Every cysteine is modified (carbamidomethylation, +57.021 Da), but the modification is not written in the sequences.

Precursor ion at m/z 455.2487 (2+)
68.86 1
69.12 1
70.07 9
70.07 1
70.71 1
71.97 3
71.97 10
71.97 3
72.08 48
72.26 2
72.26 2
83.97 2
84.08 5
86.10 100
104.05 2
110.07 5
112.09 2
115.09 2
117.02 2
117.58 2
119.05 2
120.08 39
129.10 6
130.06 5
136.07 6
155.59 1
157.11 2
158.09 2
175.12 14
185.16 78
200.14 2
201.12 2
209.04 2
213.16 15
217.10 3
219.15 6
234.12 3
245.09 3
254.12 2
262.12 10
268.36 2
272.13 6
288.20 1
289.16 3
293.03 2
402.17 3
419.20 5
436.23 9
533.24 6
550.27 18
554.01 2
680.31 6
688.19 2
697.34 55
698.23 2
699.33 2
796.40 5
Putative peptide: LVFNFNR
Estimated confidence: almost certain, 99%
Modified residues: none; Calculated mass: 908.4868 Da; Backbone bonds with an ion: 6 of 6; Species: Nitrospira moscoviensis; Measured neutral mass: 908.483 Da
Marked peaks:
72.08,immonium V
86.10,immonium L/I
112.09,immonium R-NH3
120.08,immonium F
157.11,y1-H2O
158.09,y1-NH3
175.12,y1
185.16,a2
213.16,b2
234.12,FN-CO internal
262.12,FN internal
272.13,y2-NH3
289.16,y2
419.20,y3-NH3
436.23,y3
533.24,y4-NH3
550.27,y4
680.31,y5-NH3
697.34,y5
796.40,y6

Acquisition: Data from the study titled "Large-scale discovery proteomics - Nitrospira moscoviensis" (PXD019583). The sample was taken from Nitrospira moscoviensis. Conditions of this sample: run type: fraction series; strain: M-1; genome: NZ_CP011801.1; material: cells; medium: NOB mineral salts medium with nitrite; setting: membrane bioreactor, steady state; extract: soluble protein fraction, high pH reversed-phase fractionated; fraction: high pH fraction 8. Protein cleavage by trypsin. MS/MS acquired on Q Exactive.